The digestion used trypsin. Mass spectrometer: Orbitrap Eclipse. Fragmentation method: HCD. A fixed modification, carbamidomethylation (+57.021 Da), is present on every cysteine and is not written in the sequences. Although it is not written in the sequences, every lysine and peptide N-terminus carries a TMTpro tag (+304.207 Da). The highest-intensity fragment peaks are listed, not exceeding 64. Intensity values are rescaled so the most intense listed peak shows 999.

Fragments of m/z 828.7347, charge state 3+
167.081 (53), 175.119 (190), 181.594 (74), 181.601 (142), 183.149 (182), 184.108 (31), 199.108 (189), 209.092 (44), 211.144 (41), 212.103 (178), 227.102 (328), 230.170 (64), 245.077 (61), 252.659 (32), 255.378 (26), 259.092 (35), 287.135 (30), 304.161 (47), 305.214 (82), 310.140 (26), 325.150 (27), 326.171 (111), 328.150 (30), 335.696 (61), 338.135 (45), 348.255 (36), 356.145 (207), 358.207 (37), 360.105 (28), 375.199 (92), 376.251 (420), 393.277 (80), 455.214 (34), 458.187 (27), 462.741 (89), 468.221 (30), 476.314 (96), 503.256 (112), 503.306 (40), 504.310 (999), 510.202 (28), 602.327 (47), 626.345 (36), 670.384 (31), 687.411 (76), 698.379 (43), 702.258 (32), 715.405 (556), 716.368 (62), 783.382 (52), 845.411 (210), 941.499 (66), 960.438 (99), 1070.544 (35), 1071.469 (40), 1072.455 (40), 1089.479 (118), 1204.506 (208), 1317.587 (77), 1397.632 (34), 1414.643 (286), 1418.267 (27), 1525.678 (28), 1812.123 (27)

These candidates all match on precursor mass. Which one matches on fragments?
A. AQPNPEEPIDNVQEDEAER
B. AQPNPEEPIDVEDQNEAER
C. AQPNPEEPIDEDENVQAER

Choice C (AQPNPEEPIDEDENVQAER). Number of matched b and y ions: 13 for A, 12 for B and 17 for C.

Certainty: high, 99%
Peaks accounted for: 175.119 is y(1) | 183.149 is int(PI-CO) | 184.108 is int(PN-CO) | 199.108 is int(PE-CO) | 209.092 is int(PE-H2O) | 211.144 is int(PI) | 212.103 is int(PN) | 227.102 is int(PE) | 245.077 is int(DE) | 259.092 is int(EE) | 287.135 is y(2)-NH3 | 304.161 is y(2) | 305.214 is intact tag | 326.171 is int(PID) | 338.135 is int(PEE-H2O) | 348.255 is a(1) | 356.145 is int(PEE) | 360.105 is int(DED) | 375.199 is y(3) | 376.251 is b(1) | 455.214 is int(EPID) | 458.187 is int(DENV) | 476.314 is a(2) | 503.256 is y(4) | 504.310 is b(2) | 602.327 is y(5) | 687.411 is a(4) | 698.379 is b(4)-NH3 | 715.405 is b(4) | 716.368 is y(6) | 845.411 is y(7) | 941.499 is b(6) | 960.438 is y(8) | 1070.544 is b(7) | 1071.469 is y(9)-H2O | 1072.455 is y(9)-NH3 | 1089.479 is y(9) | 1204.506 is y(10) | 1317.587 is y(11) | 1414.643 is y(12) | 1525.678 is y(13)-H2O